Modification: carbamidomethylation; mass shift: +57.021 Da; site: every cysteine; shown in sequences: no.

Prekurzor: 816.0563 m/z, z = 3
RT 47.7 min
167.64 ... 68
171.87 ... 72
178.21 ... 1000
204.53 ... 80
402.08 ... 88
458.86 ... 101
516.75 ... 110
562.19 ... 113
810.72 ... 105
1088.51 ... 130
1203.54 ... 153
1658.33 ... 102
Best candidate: HM(ox)AGLK(gg)VYNVDGPSNNATGQSR
How sure: toss-up
Observed mass: 2445.147 Da
Explained peaks:
mz,ion
1088.51,y11
1203.54,y12

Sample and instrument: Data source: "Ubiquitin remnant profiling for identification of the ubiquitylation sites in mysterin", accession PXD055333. The sample was sourced from Homo sapiens. The study maps ubiquitylation sites in the ubiquitin ligase mysterin by ubiquitin remnant (K-ε-GG) profiling. HEK293T cells transiently expressed FLAG-tagged wild-type mysterin or its RING finger, RZ finger, ATPase, or combined mutants, or an empty mock control, each in duplicate. Digestion protease: trypsin. The mass spectrometer used was Orbitrap Fusion Lumos, with HCD as the fragmentation method.